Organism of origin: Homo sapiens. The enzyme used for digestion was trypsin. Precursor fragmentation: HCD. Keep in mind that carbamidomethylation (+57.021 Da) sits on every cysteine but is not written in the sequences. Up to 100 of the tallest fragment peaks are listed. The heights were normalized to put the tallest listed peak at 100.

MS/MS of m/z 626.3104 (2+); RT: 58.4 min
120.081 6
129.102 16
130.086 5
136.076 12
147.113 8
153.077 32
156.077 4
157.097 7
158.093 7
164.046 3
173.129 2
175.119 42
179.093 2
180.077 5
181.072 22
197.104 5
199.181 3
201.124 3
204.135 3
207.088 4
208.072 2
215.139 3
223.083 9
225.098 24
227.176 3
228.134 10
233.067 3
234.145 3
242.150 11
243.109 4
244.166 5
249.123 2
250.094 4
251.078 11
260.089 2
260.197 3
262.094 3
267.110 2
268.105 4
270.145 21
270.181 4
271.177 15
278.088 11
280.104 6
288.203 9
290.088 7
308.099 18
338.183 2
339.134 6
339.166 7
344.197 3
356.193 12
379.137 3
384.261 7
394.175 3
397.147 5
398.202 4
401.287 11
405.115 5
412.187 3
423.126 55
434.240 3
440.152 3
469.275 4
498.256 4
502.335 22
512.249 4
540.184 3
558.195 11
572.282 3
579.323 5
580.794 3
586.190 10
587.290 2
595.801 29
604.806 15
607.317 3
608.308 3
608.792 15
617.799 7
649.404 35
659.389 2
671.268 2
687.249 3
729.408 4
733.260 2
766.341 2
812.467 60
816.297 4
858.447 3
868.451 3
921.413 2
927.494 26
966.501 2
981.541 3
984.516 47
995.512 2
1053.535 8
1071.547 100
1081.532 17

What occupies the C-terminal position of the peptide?
R (arginine).

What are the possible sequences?
[Carbamyl]-HSGDYFTLLR (secure, 99%)

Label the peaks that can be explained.
  120.081 imm(F)
  136.076 imm(Y)
  153.077 a1
  158.093 y1-NH3
  175.119 y1
  181.072 b1
  199.181 int(LL-CO)
  215.139 int(TL)
  227.176 int(LL)
  249.123 int(FT)
  250.094 b2-H2O
  260.089 int(SGD)
  268.105 b2
  271.177 y2-NH3
  288.203 y2
  384.261 y3-NH3
  394.175 int(YFT-H2O)
  401.287 y3
  412.187 int(YFT)
  440.152 b4
  502.335 y4
  617.799 precursor-NH3 2+
  649.404 y5
  812.467 y6
  927.494 y7
  966.501 y8-H2O
  984.516 y8
  1053.535 y9-H2O
  1071.547 y9

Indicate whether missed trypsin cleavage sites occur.
The peptide contains none.

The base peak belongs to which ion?
The ion y9 gives the peak at m/z 1071.547; it corresponds to the last 9 residues (SGDYFTLLR), charge 1+.

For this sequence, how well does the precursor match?
The theoretical value, m/z 626.3095, yields a relative error of +1.5 ppm.

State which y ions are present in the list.
y1, y2, y3, y4, y5, y6, y7, y8 and y9.